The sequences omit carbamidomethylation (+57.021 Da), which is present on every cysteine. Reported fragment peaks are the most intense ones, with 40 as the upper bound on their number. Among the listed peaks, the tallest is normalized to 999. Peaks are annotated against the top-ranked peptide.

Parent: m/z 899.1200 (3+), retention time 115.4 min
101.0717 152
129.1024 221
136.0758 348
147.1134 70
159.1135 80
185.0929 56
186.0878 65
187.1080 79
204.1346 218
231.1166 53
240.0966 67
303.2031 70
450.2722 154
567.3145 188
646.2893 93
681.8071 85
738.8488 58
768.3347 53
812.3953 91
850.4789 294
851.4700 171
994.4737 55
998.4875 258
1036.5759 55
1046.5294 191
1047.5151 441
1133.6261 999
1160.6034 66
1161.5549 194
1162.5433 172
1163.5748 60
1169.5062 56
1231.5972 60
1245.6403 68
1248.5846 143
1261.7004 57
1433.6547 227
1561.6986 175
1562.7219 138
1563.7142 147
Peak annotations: 147.1134: y1 +K | 204.1346: y2 +G | 303.2031: y3 +V | 450.2722: y4 +F | 850.4789: y8 | 1036.5759: y10 +SV | 1133.6261: y11 +P | 567.3145: y11++ | 1261.7004: y12 +Q | 812.3953: b8 | 998.4875: b10 +SV | 1161.5549: b11 +Y | 1248.5846: b12 +S | 1433.6547: b14 +GQ | 1561.6986: b15 +Q | 129.1024: y1-H2O | 187.1080: y2-NH3 | 185.0929: int(PS) | 186.0878: int(GQ) | 101.0717: Imm-Q | 136.0758: Imm-Y
Peptide: KYGGPPPDSVYSGQQPSVGTEIFVGK with an M+1 precursor
Assignment confidence: good, 90%
Modified residues: none; Elemental formula: C122H184N30O39; Protein: Heterogeneous nuclear ribonucleoprotein Q (SYNCRIP, O60506); Location: 143-168; Species: Homo sapiens

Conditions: Taxonomy: Homo sapiens. Sample details: strain: MCF7; material: cell line. Protein digestion was performed with trypsin. The fragmentation method was HCD.